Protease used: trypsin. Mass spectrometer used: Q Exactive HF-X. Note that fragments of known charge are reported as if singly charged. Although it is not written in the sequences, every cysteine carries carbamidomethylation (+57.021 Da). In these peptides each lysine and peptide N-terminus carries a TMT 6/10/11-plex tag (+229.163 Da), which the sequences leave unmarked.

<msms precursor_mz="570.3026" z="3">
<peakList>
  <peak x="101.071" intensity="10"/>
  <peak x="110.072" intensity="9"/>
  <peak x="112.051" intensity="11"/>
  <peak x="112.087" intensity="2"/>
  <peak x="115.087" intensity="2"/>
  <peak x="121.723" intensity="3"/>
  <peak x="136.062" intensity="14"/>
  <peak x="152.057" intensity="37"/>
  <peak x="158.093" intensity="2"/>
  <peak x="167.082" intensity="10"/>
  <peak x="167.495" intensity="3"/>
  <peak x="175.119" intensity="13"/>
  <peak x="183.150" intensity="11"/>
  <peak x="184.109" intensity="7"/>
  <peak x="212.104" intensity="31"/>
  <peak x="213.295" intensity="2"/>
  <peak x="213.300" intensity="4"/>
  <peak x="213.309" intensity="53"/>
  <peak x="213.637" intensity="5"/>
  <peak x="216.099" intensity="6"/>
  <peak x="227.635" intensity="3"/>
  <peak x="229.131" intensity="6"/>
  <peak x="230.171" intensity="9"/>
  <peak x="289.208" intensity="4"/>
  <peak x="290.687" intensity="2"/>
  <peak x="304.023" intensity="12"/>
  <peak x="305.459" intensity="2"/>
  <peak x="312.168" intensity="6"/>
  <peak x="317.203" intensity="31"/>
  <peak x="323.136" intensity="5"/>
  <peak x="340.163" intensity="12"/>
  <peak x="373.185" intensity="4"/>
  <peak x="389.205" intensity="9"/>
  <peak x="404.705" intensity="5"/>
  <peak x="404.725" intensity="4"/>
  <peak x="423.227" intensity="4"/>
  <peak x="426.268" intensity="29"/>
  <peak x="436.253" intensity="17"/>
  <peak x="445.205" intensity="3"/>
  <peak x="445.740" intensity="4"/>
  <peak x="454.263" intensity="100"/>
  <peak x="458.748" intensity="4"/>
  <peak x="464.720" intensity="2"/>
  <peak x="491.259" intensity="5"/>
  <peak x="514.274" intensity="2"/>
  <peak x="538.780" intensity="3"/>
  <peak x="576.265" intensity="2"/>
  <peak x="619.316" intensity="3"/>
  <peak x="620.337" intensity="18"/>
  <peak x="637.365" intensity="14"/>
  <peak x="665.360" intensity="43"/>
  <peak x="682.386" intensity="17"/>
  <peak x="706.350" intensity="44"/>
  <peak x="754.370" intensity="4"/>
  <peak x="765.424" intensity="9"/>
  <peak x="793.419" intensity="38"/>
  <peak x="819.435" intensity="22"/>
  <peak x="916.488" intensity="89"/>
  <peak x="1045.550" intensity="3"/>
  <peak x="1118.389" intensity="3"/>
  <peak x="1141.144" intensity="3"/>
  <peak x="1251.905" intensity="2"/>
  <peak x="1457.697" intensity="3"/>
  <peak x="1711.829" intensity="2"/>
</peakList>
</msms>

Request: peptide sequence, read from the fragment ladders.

Precursor m/z 570.3026, charge 3+, neutral mass 1707.886 Da.

From a start of water plus a proton (19.018), the y ions read from the C-terminal end:
y1 175.119: +156.101 = R
y? 491.259: +316.140 = a gap that could be C(+57.02) + R
y? 619.316: +128.057 = Q
y? 706.350: +87.034 = S
y? 819.435: +113.085 = L/I
y? 916.488: +97.053 = P
Spacing between the final y ion and MH+: 792.41 = an unresolved gap

b series, read from the N-terminus, starting from a proton (1.007):
b1 317.203: +316.196 = S with the terminal +229.16
b2 454.263: +137.060 = H
b4 665.360: +211.097 = a gap that could be N + P
b5 793.419: +128.059 = Q

From these steps alone: SH(211.097 Da)QPLSQ(316.140 Da)R. L stands for leucine or isoleucine, which have the same mass.

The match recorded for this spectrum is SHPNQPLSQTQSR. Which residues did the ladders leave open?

Gap 211.097 -> PN (211.096)
Gap 316.140 -> TQS (316.138)
The whole peptide comes to 1707.886 Da, against 1707.886 measured.

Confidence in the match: 0.99
Annotated peaks: 175.119 y1; 491.259 y4; 619.316 y5; 706.350 y6; 819.435 y7; 916.488 y8; 458.748 y8^2+; 317.203 b1; 454.263 b2; 227.635 b2^2+; 665.360 b4; 793.419 b5; 445.740 b6^2+; 158.093 y1-NH3; 373.185 y3-NH3; 436.253 b2-H2O; 289.208 a1; 426.268 a2; 637.365 a4; 765.424 a5; 184.109 PN-CO internal; 212.104 PN internal; 216.099 SQ internal; 340.163 PNQ internal; 445.205 SQTQ internal; 101.071 immonium Q; 110.072 immonium H; 112.087 immonium R-NH3; 230.171 whole tag